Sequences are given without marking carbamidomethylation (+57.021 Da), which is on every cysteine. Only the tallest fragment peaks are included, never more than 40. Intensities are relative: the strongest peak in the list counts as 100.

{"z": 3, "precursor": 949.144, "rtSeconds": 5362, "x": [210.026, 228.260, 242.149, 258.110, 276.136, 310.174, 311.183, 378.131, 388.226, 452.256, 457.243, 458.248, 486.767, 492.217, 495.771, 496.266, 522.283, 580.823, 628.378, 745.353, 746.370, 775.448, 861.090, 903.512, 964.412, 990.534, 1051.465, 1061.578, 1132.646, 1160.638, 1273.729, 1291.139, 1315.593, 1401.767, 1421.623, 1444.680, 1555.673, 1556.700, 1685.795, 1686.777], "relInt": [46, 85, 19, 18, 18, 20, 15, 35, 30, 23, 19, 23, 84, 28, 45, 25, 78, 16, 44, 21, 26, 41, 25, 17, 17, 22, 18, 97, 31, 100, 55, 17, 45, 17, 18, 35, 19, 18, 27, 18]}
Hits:
1) RAVTSLFQSAVIQESGSTTHHEVDVF, 90%
Elemental formula: C124H193N35O42
Share of listed intensity explained: 65%
Bond coverage: 11 of 25
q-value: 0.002
Measured neutral mass: 2844.410 Da
Fragment matches:
mz,ion
745.353,y6
1315.593,y12
1685.795,y15
628.378,b6
775.448,b7
388.226,b7(2+)
903.512,b8
452.256,b8(2+)
990.534,b9
495.771,b9(2+)
1061.578,b10
1160.638,b11
580.823,b11(2+)
1273.729,b12
1401.767,b13
1291.139,b24(2+)
1555.673,y14-NH3
486.767,b9-H2O(2+)
522.283,b10-H2O(2+)
1132.646,a11
242.149,internal IQ
258.110,internal QE
276.136,internal FQ

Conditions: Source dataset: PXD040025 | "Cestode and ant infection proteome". The sample was sourced from Temnothorax nylanderi. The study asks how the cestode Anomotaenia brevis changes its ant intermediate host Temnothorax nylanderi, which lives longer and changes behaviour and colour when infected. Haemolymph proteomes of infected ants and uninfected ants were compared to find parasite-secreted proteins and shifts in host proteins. Proteolytic enzyme: trypsin. Fragmentation: HCD; instrument: Q Exactive HF.